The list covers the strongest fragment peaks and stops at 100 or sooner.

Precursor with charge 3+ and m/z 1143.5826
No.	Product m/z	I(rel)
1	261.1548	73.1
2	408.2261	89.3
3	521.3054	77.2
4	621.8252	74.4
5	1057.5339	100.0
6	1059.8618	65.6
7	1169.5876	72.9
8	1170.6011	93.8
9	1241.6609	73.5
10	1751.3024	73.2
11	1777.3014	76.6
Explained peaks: 261.1548 is y2+, 408.2261 is y3+, 521.3054 is y4+, 1169.5876 is y10+, 1057.5339 is b10+, 1170.6011 is b11+, 1241.6609 is b12+
Ranked matches:
- (+57.02)-KPPTFGDASVIALELLNSGYEFDEGSIIFNK (prob. 0.25)
- KPPTFGD(+57.02)ASVIALELLNSGYEFDEGSIIFNK (prob. 0.05)

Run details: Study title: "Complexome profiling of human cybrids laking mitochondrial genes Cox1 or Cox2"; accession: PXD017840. Species: Homo sapiens. The sample: run type: fraction series; strain: 143B osteosarcoma-derived cybrid; genotype: lacking mitochondrial MT-CO1 (Cox1); extract: blue-native gel slice, in-gel tryptic digest; fraction: 30. The digestion used trypsin. Instrument: Q Exactive (fragmentation by HCD).